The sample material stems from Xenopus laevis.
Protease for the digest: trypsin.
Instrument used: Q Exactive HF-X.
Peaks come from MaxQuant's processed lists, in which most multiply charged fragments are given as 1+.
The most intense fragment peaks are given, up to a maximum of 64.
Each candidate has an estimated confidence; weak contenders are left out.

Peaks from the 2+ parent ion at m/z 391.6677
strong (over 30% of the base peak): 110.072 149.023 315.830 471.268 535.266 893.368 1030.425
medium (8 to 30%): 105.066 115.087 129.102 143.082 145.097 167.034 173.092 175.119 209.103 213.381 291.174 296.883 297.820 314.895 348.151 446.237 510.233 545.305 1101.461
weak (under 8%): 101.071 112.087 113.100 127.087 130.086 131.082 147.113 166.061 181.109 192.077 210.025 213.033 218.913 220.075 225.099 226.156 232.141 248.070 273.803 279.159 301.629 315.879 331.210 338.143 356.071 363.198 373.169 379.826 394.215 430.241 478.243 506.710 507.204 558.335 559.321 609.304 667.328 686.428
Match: SC(cam)GM(ox)VGR (very likely, 90%)
Modifications: carbamidomethylation on C2 and oxidation on M4
Molecular formula: C28H51N11O11S2
Calculated monoisotopic mass: 781.3211 Da
Matched intensity: 15%
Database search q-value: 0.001
Residues whose order the peaks leave open: none
Annotation: 112.087 imm R-NH3, 175.119 y1, 220.075 a2, 232.141 y2, 248.070 b2, 331.210 y3, 348.151 y6++, 471.268 y5-CH4SO, 478.243 y4, 535.266 y5